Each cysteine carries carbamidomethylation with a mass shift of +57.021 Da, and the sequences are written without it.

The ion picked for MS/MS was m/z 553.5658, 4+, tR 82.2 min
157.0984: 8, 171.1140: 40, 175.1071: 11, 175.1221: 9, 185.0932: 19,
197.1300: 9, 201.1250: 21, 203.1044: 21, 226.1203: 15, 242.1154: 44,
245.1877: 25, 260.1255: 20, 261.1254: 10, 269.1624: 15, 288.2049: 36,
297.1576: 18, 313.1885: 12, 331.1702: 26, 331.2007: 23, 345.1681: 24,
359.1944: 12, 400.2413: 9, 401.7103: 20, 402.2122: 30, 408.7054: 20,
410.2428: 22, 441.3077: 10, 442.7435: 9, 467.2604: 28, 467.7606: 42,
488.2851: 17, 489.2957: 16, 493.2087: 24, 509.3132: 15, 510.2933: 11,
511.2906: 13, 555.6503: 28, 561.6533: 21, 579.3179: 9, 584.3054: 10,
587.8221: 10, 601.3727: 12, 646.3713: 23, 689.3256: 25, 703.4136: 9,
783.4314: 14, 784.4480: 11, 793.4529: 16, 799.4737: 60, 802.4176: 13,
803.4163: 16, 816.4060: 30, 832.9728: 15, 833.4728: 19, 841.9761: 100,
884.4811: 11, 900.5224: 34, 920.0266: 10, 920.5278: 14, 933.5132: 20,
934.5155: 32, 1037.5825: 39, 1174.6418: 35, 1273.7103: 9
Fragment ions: {"y1": 175.1221, "y2": 288.2049, "y4": 488.2851, "y5": 601.3727, "y7": 799.4737, "y7++": 400.2413, "y8": 900.5224, "y9": 1037.5825, "y10": 1174.6418, "y10++": 587.8221, "y11": 1273.7103, "y14+++": 510.2933, "y15++": 793.4529, "y16++": 841.9761, "y16+++": 561.6533, "y18++": 920.0266, "b2": 171.1140, "y10-NH3++": 579.3179, "y15-H2O++": 784.4480, "y16-H2O++": 832.9728, "y16-NH3++": 833.4728, "b6-H2O": 511.2906, "b11-H2O": 920.5278, "internal-GV": 157.0984, "internal-TT-CO": 175.1071, "internal-TT-H2O": 185.0932, "internal-VP": 197.1300, "internal-VT": 201.1250, "internal-TT": 203.1044, "internal-PGA": 226.1203, "internal-TTG-H2O": 242.1154, "internal-TTG": 260.1255, "internal-PGAA": 297.1576, "internal-GAAL": 313.1885, "internal-VTTG": 359.1944, "internal-PGAAL": 410.2428, "internal-PGAALV": 509.3132}
Hits:
1. AVTTGVPGAALVHHTPTLAELR: 99%
Mods: none; Elemental formula: C98H163N29O29; Mass error: +7.7 ppm; Intensity explained: 59%; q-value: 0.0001; Residues the ladder does not order: A1-V2, G5-V6, A9-L11, P16-T17, A19-E20

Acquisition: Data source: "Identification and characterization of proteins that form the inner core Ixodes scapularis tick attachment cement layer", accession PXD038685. The study covers Ixodes scapularis and Oryctolagus cuniculus. Sample details: extract: urea protein extract, trypsin digest. Protein cleavage by trypsin. The data come from Q Exactive HF.